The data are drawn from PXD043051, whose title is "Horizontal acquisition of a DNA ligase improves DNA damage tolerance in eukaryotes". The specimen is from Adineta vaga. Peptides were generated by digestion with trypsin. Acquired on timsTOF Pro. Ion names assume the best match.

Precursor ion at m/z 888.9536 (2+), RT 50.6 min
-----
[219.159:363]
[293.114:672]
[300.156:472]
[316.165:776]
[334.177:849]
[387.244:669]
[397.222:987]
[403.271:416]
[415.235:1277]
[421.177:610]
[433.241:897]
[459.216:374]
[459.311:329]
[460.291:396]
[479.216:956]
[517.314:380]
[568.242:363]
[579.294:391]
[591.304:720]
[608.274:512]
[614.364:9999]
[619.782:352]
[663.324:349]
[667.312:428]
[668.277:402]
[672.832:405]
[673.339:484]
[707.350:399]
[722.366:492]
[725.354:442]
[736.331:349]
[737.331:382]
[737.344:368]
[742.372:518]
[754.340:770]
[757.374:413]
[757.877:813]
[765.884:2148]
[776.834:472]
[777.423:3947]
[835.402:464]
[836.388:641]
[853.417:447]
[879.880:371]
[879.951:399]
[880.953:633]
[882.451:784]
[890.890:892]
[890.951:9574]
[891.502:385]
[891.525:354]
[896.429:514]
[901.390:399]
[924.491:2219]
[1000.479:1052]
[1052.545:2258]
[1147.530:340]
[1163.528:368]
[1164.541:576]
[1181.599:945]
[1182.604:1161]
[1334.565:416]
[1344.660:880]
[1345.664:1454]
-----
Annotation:
- 403.271: y3
- 460.291: y4
- 517.314: y5
- 614.364: y6
- 777.423: y7
- 924.491: y8
- 1052.545: y9
- 1181.599: y10
- 591.304: y10^2
- 1344.660: y11
- 672.832: y11^2
- 722.366: y12^2
- 765.884: y13^2
- 334.177: b3
- 433.241: b4
- 725.354: b6
- 853.417: b7
- 1000.479: b8
- 1163.528: b9
- 757.374: y13-17^2
- 316.165: b3-18
- 415.235: b4-18
- 707.350: b6-18
- 835.402: b7-18
- 836.388: b7-17
- 879.951: p-18^2
- 293.114: internal YE
- 397.222: internal PGGK(+57.02)
- 479.216: internal SVYE
- 568.242: internal YEQF
- 673.339: y11^2 iso1
- 1182.604: y10 iso1
Candidate: FVSVYEQFYPGGK(+57.02)AK (0.70)